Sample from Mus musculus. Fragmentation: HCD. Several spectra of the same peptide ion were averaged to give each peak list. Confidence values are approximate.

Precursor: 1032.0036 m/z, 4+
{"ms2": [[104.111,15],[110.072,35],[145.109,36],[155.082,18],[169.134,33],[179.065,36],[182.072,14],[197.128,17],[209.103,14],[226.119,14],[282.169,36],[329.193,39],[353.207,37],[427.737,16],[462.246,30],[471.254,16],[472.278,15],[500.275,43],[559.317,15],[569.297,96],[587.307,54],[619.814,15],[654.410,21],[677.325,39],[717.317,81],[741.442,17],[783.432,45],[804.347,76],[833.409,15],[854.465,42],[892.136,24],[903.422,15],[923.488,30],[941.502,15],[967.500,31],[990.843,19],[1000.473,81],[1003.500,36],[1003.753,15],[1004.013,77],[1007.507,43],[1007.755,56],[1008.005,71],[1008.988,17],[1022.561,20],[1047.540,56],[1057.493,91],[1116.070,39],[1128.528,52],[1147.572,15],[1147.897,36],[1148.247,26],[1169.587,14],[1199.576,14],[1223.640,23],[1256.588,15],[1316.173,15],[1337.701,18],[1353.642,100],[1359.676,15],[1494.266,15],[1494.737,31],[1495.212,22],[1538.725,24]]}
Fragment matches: 329.193: y3, 717.317: y6, 804.347: y7, 903.422: y8, 1000.473: y9, 1057.493: y10, 1128.528: y11, 1199.576: y12, 1256.588: y13, 1353.642: y14, 677.325: y14++, 1538.725: y16, 1004.013: y19++, 1047.540: y20++, 1116.070: y21++, 1316.173: y25++, 1359.676: y26++, 1147.897: y33+++, 282.169: b1, 353.207: b2, 500.275: b3, 587.307: b4, 783.432: b6, 854.465: b7, 427.737: b7++, 941.502: b8, 471.254: b8++, 569.297: b4-H2O, 923.488: b8-H2O, 462.246: b8-H2O++, 1022.561: b9-H2O, 619.814: b11-H3PO4++, 1337.701: b24-H3PO4++, 472.278: a3, 559.317: a4, 1007.507: prec-H3PO4++++, 155.082: internal PG, 169.134: internal PV-CO, 197.128: internal PV, 226.119: internal QP, 654.410: internal PK[iTRAQ4plex]VGQ, 110.072: immonium H, 145.109: whole tag, 1007.755: prec-H3PO4++++ isotope, 1008.005: prec-H3PO4++++ 2nd isotope, 1148.247: y33+++ isotope
Rank 1: [iTRAQ4plex]-HAFSPVASVES[Phospho]ASGETLHSPK[iTRAQ4plex]VGQPGAAGPVSPMC[Carbamidomethyl]PGR
Probability: 80%
Not ruled out: [iTRAQ4plex]-HAFSPVASVESAS[Phospho]GETLHSPK[iTRAQ4plex]VGQPGAAGPVSPMC[Carbamidomethyl]PGR (15%)
Protein: Alpha-2-HS-glycoprotein (Ahsg, P29699); Protein positions: 302-339